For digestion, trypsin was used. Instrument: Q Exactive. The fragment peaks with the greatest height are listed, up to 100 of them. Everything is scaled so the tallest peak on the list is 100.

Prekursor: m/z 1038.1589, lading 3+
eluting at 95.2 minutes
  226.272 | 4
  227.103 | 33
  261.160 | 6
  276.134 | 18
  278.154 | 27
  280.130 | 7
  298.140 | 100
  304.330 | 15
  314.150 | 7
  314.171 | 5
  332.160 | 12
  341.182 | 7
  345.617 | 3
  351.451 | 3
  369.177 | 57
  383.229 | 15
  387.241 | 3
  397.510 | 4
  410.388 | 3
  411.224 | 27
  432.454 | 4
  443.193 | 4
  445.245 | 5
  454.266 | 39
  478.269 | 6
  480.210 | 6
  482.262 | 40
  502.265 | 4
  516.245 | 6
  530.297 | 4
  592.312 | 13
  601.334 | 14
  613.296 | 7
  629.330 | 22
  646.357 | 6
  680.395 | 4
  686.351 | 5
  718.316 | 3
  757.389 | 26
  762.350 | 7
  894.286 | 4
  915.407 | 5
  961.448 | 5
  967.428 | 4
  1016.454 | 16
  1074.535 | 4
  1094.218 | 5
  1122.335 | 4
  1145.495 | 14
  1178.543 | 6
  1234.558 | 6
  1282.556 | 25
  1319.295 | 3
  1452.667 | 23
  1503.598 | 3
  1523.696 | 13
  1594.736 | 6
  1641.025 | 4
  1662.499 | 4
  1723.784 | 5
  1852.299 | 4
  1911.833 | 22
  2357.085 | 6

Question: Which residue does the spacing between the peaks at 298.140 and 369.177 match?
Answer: The residue mass of alanine (A) is 71.037, which matches the gap of 71.037.

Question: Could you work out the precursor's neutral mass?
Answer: 3111.455 Da, where the mass equals 3 times (m/z − 1.00728).

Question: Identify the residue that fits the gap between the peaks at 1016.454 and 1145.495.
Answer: Between the peaks lies a gap of 129.041, matching glutamate (E), for which the residue mass is 129.043.

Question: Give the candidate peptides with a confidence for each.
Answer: APEALFQPSFLGMEAAGIHETC[Carbamidomethyl]YNSIMK (0.99)

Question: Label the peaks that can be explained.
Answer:
278.154 y2
478.269 y4
592.312 y5
915.407 y7
1016.454 y8
1145.495 y9
1282.556 y10
1452.667 y12
1523.696 y13
762.350 y13++
1594.736 y14
1723.784 y15
1911.833 y17
1178.543 y21++
298.140 b3
369.177 b4
482.262 b5
629.330 b6
757.389 b7
718.316 y12-NH3++
280.130 b3-H2O
341.182 a4
454.266 a5
601.334 a6
227.103 PE internal
261.160 LF internal
276.134 FQ internal
314.150 PSF-H2O internal
314.171 EAL internal
332.160 PSF internal
411.224 PEAL internal
445.245 PSFL internal
502.265 PSFLG internal
686.351 PEALFQ internal

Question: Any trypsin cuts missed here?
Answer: No missed cleavages.

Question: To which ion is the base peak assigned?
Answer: Ion b3 is the peak at m/z 298.140: the first 3 residues (APE), charge 1+.